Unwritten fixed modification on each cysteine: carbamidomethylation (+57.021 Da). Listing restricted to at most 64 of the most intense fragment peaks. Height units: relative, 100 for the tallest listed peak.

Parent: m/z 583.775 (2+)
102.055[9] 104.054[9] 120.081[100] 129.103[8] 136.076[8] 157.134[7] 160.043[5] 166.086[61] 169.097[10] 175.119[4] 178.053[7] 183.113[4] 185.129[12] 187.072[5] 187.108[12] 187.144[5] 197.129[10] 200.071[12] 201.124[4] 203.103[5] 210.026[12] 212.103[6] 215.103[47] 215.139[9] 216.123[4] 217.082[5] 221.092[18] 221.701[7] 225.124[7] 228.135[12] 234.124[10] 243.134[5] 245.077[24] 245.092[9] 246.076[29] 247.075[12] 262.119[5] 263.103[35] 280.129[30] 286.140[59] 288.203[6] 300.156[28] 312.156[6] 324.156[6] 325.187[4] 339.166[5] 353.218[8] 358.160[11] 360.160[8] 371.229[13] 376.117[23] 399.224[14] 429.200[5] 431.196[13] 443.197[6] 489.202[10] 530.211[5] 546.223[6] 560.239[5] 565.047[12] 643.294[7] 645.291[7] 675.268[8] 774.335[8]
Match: VDALMDEINF
Match probability: 99%
Share of listed intensity explained: 69% | Bonds covered: 7 of 9 | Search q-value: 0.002 | Source protein: Keratin, type II cytoskeletal 5 (KRT5, P13647) | Location: 293-302 | Measured neutral mass: 1165.535 Da | Specificity: one end was not made by the enzyme | Residues whose order the peaks leave open: V1-D2, M5-D6
Fragment matches: 102.06: imm E | 104.05: imm M | 120.08: imm F | 157.13: int. AL-CO | 166.09: y1 | 185.13: int. AL | 187.07: int. DA | 187.11: a2 | 215.10: b2 | 215.14: int. EI-CO | 217.08: int. DE-CO | 225.12: int. EI-H2O | 228.14: int. IN | 243.13: int. EI | 245.08: int. DE | 247.08: int. MD | 262.12: y2-H2O | 263.10: y2-NH3 | 280.13: y2 | 286.14: b3 | 300.16: int. DAL | 358.16: int. DEI | 360.16: int. LMD | 371.23: a4 | 376.12: int. MDE | 399.22: b4 | 431.20: int. DALM | 489.20: int. LMDE | 645.29: b6 | 774.34: b7

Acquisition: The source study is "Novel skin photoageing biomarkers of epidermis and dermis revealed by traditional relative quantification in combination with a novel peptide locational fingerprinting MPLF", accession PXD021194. Derived from Homo sapiens. The sample: material: skin epidermis. Protease for the digest: trypsin. For these measurements the instrument was Q Exactive and fragmentation was done by HCD.